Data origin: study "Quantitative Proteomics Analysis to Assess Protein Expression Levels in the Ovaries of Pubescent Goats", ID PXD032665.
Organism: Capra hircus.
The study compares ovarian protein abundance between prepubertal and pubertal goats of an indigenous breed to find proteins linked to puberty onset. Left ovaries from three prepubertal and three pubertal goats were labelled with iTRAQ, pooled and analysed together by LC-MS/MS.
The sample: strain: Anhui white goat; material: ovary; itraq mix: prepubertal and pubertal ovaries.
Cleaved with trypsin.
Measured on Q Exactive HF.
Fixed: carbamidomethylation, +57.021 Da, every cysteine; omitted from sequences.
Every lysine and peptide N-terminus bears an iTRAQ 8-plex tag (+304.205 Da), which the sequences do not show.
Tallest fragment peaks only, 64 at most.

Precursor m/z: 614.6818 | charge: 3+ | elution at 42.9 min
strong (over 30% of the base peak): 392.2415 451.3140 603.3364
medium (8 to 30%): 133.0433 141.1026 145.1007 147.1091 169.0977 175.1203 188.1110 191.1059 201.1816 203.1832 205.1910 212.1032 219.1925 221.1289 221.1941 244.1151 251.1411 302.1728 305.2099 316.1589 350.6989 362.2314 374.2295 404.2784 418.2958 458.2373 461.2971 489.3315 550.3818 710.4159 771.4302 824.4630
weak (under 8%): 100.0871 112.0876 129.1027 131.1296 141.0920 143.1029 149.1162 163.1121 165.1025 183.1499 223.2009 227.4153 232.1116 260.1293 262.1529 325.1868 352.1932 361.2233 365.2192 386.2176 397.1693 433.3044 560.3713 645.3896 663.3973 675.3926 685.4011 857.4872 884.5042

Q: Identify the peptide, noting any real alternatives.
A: SPNPALTFCVK [confident]

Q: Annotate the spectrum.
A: 133.0433 = immonium C(cam); 305.2099 = intact tag; 392.2415 = b1; 433.3044 = y1-H2O; 451.3140 = y1; 461.2971 = a2; 550.3818 = y2; 603.3364 = b3; 710.4159 = y3; 771.4302 = b5; 857.4872 = y4; 884.5042 = b6

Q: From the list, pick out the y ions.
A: y1, y2, y3 and y4.